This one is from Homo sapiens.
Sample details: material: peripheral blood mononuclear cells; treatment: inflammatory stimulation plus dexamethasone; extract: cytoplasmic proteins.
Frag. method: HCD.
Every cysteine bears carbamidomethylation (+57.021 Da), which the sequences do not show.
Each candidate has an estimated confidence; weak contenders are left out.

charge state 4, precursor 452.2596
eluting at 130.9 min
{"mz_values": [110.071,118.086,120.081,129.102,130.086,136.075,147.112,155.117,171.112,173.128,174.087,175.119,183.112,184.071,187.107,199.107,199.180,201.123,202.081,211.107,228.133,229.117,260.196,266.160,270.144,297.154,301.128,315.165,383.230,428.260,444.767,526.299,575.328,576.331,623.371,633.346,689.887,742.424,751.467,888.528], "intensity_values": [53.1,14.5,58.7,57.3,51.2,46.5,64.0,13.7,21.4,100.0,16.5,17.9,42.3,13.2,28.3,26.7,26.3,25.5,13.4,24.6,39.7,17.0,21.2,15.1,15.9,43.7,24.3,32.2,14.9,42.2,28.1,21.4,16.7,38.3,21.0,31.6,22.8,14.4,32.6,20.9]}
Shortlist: {"LNSIIDVYHKYSLIK": 0.99}
Mods: none
Theoretical neutral mass: 1805.0087 Da
Precursor mass error: +0.3 ppm
Intensity explained: 72%
Bond coverage: 10 of 14
Protein: Protein S100-A8 (S100A8, P05109)
Protein positions: 9-23
Protein's organism: Homo sapiens
Measured neutral mass: 1805.009 Da
Order taken from the database: L1-N2, D6-V7, Y11-L13
Identified fragments: y1+ = 147.112, y2+ = 260.196, y5+ = 623.371, y6+ = 751.467, y7+ = 888.528, y7++ = 444.767, y8++ = 526.299, y10++ = 633.346, y11++ = 689.887, b2+ = 228.133, b3+ = 315.165, y1-H2O+ = 129.102, y1-NH3+ = 130.086, b2-NH3+ = 211.107, b3-H2O+ = 297.154, int(SI-CO) = 173.128, int(NS-CO) = 174.087, int(SI-H2O) = 183.112, int(NS-H2O) = 184.071, int(SI) = 201.123, int(NS) = 202.081, int(ID) = 229.117, int(HK) = 266.160, int(YH) = 301.128, H immonium = 110.071, Y immonium = 136.075